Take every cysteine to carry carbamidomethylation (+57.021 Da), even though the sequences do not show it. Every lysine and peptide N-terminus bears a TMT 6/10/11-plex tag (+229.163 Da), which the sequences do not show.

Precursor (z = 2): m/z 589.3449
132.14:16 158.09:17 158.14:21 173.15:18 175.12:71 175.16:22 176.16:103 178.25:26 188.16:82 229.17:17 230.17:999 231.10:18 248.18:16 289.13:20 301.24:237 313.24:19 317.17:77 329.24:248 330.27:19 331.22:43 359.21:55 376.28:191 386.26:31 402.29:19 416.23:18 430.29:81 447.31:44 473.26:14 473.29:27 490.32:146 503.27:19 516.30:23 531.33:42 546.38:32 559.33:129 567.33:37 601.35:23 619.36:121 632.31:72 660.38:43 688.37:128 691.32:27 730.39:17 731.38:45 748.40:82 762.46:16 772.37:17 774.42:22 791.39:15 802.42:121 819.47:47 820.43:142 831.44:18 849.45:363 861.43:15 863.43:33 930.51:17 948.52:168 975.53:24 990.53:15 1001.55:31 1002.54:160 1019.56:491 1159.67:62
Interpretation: EGSEVAK (probable, 90%)
Modifications: only the fixed ones; Calculated monoisotopic mass: 1176.6756 Da; Mass error: -0.3 ppm; Intensity explained: 34%; Bonds covered: 6 of 6; Protein: Vacuolar protein sorting-associated protein 53 homolog (VPS53, Q5VIR6); Measured neutral mass: 1176.675 Da
Marked peaks: 230.17 (intact tag) | 331.22 (a1) | 359.21 (b1) | 376.28 (y1) | 416.23 (b2) | 430.29 (y2-NH3) | 447.31 (y2) | 503.27 (b3) | 546.38 (y3) | 632.31 (b4) | 731.38 (b5) | 762.46 (y5) | 774.42 (a6) | 802.42 (b6) | 819.47 (y6)

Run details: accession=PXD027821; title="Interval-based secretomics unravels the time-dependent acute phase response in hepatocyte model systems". The sample analysed here came from Homo sapiens. Recorded for this sample: material: secretome (cell culture supernatant). Digested with trypsin. The instrument used was Q Exactive.